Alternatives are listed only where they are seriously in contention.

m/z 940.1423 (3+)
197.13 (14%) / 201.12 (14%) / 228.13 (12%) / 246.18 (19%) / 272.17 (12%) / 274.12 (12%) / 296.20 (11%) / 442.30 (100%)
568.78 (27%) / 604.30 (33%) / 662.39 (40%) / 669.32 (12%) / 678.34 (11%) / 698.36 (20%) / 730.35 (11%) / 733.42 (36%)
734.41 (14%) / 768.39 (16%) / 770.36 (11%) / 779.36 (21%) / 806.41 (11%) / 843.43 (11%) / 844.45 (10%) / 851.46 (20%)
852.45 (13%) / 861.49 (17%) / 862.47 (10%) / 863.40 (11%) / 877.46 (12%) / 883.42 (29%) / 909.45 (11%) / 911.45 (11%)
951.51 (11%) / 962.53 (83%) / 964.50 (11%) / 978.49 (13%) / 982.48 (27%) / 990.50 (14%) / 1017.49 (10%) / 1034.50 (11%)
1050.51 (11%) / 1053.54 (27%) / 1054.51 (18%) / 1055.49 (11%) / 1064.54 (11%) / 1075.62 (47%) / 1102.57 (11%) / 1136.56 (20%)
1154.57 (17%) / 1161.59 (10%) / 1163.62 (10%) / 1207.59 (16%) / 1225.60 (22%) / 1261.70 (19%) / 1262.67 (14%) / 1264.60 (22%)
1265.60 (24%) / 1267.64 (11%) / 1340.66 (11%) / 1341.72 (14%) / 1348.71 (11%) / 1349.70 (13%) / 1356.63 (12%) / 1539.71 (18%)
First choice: APSGNLEVDVATAMNSWITQAGYPVVK
Posterior probability: 0.99
Elemental formula: C125H196N32O40S
Precursor mass error: +1.5 ppm
Explained intensity: 54%
Backbone bonds with an ion: 16 of 26
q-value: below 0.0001
Protein: Aminopeptidase N (A0A7M7QIJ2)
Location: 2229-2255
Protein's organism: Nasonia vitripennis
Measured neutral mass: 2817.405 Da
Residues the ladder does not order: A1-E7, A11-T12, G22-Y23, P24-V25, V26-K27
Annotation: [(246.18, "y2"), (442.30, "y4"), (662.39, "y6"), (733.42, "y7"), (861.49, "y8"), (962.53, "y9"), (1075.62, "y10"), (1261.70, "y11"), (1348.71, "y12"), (669.32, "b7"), (768.39, "b8"), (883.42, "b9"), (982.48, "b10"), (1154.57, "b12"), (1225.60, "b13"), (1356.63, "b14"), (844.45, "y8-NH3"), (1017.49, "y19-NH3(2+)"), (1136.56, "b12-H2O"), (1207.59, "b13-H2O"), (1539.71, "b16-H2O"), (228.13, "a3"), (197.13, "int(PV)"), (274.12, "int(SW)"), (296.20, "int(PVV)"), (1349.70, "y12 isotope")]

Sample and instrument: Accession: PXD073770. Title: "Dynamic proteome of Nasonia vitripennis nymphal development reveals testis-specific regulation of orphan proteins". Species: Nasonia vitripennis. The proteins had been digested by trypsin. Recorded on Q Exactive HF.